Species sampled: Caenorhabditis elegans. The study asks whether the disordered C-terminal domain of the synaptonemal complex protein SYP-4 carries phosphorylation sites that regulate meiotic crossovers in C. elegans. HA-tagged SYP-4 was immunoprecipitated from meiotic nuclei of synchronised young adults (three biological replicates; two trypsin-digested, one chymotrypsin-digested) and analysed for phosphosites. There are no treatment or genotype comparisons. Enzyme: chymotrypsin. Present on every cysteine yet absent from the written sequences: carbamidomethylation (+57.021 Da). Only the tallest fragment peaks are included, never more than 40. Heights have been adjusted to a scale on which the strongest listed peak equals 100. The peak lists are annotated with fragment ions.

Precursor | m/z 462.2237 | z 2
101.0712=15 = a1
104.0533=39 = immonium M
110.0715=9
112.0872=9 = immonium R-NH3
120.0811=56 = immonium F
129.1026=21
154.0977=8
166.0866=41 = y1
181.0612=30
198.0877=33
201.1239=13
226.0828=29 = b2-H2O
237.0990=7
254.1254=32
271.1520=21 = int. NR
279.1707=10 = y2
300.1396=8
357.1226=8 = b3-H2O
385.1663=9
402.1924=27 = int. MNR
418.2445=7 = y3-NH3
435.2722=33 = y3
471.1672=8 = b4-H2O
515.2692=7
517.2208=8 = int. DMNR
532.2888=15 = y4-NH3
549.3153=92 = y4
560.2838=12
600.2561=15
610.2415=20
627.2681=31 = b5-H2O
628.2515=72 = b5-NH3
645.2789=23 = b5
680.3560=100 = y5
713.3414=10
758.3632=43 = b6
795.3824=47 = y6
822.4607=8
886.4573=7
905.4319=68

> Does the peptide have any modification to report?
The answer is no.

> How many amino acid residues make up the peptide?
7 residues in total.

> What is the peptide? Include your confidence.
QDMNRLF
Reliability: very strong, 99%

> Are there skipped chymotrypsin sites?
The peptide has 1, after L6.